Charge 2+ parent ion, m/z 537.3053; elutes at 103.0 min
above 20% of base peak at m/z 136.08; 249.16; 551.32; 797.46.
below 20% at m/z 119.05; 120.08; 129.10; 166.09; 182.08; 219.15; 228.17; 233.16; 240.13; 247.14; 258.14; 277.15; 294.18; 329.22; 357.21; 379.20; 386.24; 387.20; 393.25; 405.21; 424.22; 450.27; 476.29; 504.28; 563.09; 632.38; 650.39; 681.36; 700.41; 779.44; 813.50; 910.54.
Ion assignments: 166.09 y1 | 294.18 y2 | 393.25 y3 | 450.27 y4 | 551.32 y5 | 650.39 y6 | 797.46 y7 | 910.54 y8 | 277.15 b2 | 424.22 b3 | 681.36 b6 | 632.38 y6-H2O | 779.44 y7-H2O | 249.16 a2 | 219.15 FV-CO internal | 228.17 VK internal | 240.13 VTG-H2O internal | 247.14 FV internal | 258.14 VTG internal | 357.21 VTGV internal | 386.24 TGVK internal | 405.21 FVTG internal | 120.08 imm(F) | 136.08 imm(Y)
Rank 1: YIFVTGVKF
Reliability: 99%
Other contenders: -
Mods: none
Calculated monoisotopic mass: 1072.5957 Da
Error: +0.3 ppm
Share of listed intensity explained: 89%
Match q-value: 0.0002
Protein match: ATP-binding cassette sub-family C member 3 (ABCC3, O15438)
Protein positions: 373-381
Organism: Homo sapiens
Neutral mass: 1072.596 Da
Order not fixed by the main ion series: none

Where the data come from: The sample was sourced from Homo sapiens. Conditions of this sample: material: primary tumor tissue (colon); clinical group: colorectal adenocarcinoma; extract: HLA class I peptides (W6/32 immunoprecipitation). These peptides were analyzed without prior protease digestion. Recorded on Orbitrap Ascend.